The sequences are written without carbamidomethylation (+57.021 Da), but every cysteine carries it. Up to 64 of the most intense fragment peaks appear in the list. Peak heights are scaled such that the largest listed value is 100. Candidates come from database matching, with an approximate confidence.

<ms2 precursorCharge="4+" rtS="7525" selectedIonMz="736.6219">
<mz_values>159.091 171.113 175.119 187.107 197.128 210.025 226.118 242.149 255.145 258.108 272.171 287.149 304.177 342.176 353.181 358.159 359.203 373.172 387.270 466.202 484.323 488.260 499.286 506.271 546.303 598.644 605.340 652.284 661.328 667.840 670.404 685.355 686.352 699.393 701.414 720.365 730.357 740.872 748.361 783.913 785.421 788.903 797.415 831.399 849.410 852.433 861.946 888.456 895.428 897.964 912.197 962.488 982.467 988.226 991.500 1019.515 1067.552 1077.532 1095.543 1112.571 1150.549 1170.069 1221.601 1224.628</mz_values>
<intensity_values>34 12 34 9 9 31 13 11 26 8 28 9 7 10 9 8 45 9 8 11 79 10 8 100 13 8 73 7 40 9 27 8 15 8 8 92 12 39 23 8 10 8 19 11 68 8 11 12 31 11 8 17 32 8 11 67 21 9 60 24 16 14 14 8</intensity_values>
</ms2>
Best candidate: FRIEDSFSLKEQLQ(+0.98)AMGLEDVFSPR (likely); alternatively FRIEDSFSLKEQLQAMGLEDVFSPR as its M+1 isotope (long shot)
A deamidated peptide is hard to tell from a heavier isotope of the unmodified one.
Taxon: Salmo salar | Measured neutral mass: 2942.458 Da
Explained peaks under the best match:
y_1 175.12
y_2 272.17
y_3 359.20
y_4 506.27
y_5 605.34
y_6 720.37
y_7 849.41
y_8 962.49
y_9 1019.52
y_10 1150.55
y_11 1221.60
b_2 304.18
b_4 546.30
b_5 661.33
b_6 748.36
b_7 895.43
b_8 982.47
b_9 1095.54
b_12++ 740.87
b_13++ 797.42
b_14++ 861.95
b_15+++ 598.64
b_17++ 991.50
b_20++ 1170.07
y_2-NH3 255.15
y_3-NH3 342.18
y_4-H2O 488.26
y_7-H2O 831.40
b_2-NH3 287.15
b_6-H2O 730.36
b_9-H2O 1077.53
b_11-H2O++ 667.84
b_13-NH3++ 788.90
b_15-H2O++ 888.46
a_9 1067.55
internal-GL 171.11
internal-QL 242.15
internal-EQ 258.11
internal-IED 358.16
internal-LKEQ 499.29

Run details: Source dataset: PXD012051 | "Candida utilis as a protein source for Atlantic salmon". The sample was prepared from Salmo salar. Sample conditions: material: blood plasma. Proteins were cut into peptides with trypsin. Measured on Q Exactive.